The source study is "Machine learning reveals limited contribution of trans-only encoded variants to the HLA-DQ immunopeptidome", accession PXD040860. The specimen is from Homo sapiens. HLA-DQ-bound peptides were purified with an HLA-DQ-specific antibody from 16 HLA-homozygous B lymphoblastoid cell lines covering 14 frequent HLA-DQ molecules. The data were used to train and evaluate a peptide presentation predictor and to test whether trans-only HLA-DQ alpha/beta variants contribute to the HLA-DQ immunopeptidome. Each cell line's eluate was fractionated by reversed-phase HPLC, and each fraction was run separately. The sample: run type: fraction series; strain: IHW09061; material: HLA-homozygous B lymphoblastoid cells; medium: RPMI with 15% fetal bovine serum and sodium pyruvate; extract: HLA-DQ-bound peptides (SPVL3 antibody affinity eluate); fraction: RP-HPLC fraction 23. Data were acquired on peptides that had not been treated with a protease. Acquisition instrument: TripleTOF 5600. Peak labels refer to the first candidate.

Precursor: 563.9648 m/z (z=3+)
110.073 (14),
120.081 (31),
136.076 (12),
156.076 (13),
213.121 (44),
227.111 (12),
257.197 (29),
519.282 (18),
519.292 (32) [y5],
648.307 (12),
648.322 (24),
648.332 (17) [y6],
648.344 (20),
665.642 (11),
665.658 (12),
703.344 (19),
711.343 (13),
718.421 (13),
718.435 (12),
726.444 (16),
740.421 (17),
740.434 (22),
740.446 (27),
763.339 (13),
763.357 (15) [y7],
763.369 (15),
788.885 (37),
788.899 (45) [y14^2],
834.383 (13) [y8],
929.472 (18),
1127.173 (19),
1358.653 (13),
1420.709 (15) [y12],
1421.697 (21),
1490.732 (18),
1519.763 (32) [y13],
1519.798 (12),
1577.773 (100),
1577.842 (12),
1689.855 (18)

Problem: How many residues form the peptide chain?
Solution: Peptide length = 15 residues.

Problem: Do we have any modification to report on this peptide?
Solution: None.

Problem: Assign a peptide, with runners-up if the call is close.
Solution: IGVIRMWADEGSRLS
Confidence: 0.99

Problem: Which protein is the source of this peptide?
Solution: Neuropilin and tolloid-like protein 2 (NETO2, Q8NC67), residues 269 to 283.